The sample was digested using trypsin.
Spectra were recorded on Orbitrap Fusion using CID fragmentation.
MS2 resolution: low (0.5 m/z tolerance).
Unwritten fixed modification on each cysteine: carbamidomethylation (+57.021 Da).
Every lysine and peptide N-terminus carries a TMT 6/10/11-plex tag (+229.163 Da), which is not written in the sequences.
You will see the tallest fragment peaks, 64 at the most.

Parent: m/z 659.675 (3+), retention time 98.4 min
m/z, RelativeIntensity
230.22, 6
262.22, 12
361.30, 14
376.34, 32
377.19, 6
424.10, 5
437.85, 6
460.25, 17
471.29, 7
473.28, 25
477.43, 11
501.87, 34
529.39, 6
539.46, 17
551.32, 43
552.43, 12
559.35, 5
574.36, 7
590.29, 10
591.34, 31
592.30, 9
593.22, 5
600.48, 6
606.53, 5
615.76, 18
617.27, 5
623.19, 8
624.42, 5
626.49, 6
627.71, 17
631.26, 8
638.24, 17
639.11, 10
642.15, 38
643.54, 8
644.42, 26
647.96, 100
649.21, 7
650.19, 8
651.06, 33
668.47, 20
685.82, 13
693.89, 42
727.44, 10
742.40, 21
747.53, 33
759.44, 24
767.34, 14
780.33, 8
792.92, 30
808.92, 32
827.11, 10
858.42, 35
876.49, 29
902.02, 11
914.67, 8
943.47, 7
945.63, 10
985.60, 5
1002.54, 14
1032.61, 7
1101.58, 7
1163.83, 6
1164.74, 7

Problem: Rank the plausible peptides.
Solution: {"QICENAGVEGVMVVSR": 0.99}

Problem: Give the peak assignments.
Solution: 262.22 = y2; 361.30 = y3; 460.25 = y4; 591.34 = y5; 747.53 = y7; 876.49 = y8; 1032.61 = y10; 471.29 = b2; 631.26 = b3; 945.63 = b6; 1002.54 = b7; 501.87 = b7^2; 1101.58 = b8; 551.32 = b8^2; 615.76 = b9^2; 644.42 = b10^2; 693.89 = b11^2; 759.44 = b12^2; 808.92 = b13^2; 858.42 = b14^2; 902.02 = b15^2; 574.36 = y5-17; 600.48 = y12-18^2; 742.40 = b4-18; 985.60 = b7-17; 592.30 = y5 M+1

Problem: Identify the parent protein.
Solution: Chaperonin 60 (PAPYR_10635, B0F464), residues 472 to 487.

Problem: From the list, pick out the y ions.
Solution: y2, y3, y4, y5, y7, y8 and y10.